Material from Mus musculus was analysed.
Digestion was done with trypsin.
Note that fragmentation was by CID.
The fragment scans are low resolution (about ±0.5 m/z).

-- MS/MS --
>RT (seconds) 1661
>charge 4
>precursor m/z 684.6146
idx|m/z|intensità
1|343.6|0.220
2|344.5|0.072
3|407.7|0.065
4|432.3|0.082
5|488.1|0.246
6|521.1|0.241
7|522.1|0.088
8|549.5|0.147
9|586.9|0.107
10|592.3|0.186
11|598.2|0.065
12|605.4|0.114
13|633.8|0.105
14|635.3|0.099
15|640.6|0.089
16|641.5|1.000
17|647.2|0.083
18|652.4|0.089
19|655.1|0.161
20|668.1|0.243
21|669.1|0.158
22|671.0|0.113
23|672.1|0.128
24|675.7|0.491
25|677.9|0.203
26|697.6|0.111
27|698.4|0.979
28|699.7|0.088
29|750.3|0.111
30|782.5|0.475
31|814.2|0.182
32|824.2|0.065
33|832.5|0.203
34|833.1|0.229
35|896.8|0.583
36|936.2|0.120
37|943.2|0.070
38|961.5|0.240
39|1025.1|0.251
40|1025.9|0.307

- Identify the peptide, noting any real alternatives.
  [+229.1629]-TK[+229.1629]PQQPAGEPATQEQPTPESR (firm, 99%)

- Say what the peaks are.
  y_4 488.1, y_6²⁺ 343.6, y_7 814.2, y_7²⁺ 407.7, y_8 943.2, y_10²⁺ 586.9, y_12²⁺ 671.0, b_7²⁺ 605.4, b_9²⁺ 698.4, b_11²⁺ 782.5, b_12²⁺ 833.1, b_13²⁺ 896.8, b_14²⁺ 961.5, b_15²⁺ 1025.9, b_12-H2O²⁺ 824.2

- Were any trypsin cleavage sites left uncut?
  No, none.

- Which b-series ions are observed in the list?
  b7, b9, b11, b12, b13, b14 and b15.